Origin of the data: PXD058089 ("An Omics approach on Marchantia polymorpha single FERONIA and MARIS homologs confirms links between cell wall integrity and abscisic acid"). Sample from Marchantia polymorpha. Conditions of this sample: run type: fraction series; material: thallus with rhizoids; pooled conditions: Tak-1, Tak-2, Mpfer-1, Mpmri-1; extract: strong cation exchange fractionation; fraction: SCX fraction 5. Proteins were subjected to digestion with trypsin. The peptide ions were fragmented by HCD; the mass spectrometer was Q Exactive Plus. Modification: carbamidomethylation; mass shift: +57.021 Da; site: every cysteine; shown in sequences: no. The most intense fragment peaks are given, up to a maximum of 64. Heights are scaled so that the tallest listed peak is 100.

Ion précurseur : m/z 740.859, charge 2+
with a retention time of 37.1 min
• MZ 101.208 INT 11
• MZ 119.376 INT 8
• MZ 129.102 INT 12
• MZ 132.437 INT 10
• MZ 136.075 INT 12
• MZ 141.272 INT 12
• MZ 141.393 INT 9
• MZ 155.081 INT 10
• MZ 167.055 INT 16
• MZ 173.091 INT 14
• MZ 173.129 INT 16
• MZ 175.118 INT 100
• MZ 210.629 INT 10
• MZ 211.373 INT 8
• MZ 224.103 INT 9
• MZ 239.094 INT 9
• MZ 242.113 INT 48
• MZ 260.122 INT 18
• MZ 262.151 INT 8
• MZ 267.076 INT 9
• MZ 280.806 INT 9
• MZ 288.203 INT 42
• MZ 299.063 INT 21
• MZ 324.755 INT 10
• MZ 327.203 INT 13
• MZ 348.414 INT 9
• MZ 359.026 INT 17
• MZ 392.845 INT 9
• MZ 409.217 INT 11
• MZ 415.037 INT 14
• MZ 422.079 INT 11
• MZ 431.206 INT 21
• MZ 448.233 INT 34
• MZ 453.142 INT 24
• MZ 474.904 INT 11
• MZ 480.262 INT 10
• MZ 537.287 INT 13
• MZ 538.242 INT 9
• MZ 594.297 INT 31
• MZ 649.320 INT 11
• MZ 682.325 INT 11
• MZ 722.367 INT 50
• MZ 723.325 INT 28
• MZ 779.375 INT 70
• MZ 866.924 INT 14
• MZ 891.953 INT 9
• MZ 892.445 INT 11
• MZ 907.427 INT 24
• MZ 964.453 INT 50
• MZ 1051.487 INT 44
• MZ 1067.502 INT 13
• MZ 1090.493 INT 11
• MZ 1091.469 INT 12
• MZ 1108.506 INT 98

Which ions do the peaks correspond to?
175.118  y1 +R
262.151  y2 +S
409.217  y3 +F
480.262  y4 +A
594.297  y6 +GG
779.375  y8 +GQ
907.427  y9 +Q
964.453  y10 +G
1051.487  y11 +S
1108.506  y12 +G
173.091  b2 +AT
260.122  b3 +S
1090.493  y12-H2O
1091.469  y12-NH3
155.081  b2-H2O
242.113  b3-H2O

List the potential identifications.
ATSLGSGQGQGGAFSR 0.99

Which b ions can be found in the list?
b2 and b3.

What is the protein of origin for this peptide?
Uncharacterized protein (AXG93_1923s1370, A0A176VE42), residues 787 to 802; number of other genes with the same peptide: 1.

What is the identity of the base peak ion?
Ion: y1. m/z: 175.118. Corresponds to the last residue (R), charge 1+.